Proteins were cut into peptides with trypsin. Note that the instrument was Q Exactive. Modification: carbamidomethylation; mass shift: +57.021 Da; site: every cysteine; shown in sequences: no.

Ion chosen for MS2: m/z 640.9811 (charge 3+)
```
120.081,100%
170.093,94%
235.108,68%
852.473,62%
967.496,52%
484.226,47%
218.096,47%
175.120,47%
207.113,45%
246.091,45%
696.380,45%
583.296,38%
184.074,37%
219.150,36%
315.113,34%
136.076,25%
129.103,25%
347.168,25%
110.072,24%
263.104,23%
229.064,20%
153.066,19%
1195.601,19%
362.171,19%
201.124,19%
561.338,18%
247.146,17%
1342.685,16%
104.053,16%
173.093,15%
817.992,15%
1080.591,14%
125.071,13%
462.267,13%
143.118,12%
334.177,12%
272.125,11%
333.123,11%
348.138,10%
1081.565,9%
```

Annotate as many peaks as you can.
Imm-M = 104.053, Imm-H = 110.072, Imm-F = 120.081, y1 = 175.120, int(SF-CO) = 207.113, a2 = 218.096, int(FV-CO) = 219.150, b2-NH3 = 229.064, int(SF) = 235.108, b2 = 246.091, int(FV) = 247.146, int(FD) = 263.104, int(DGV) = 272.125, b3-H2O = 315.113, b3 = 333.123, int(SFV) = 334.177, y3 = 347.168, int(VFD) = 362.171, y4 = 484.226, y5 = 583.296, y6 = 696.380, y8 = 852.473, y9 = 967.496, y10 = 1080.591, y11 = 1195.601, y12 = 1342.685

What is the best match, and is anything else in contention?
NMSFVFDIDGVLVHGDR (99%)

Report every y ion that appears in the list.
y1, y3, y4, y5, y6, y8, y9, y10, y11 and y12.

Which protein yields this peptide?
HAD-superfamily hydrolase (cut-1, V5IM63), residues 176 to 192.

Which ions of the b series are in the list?
b2 and b3.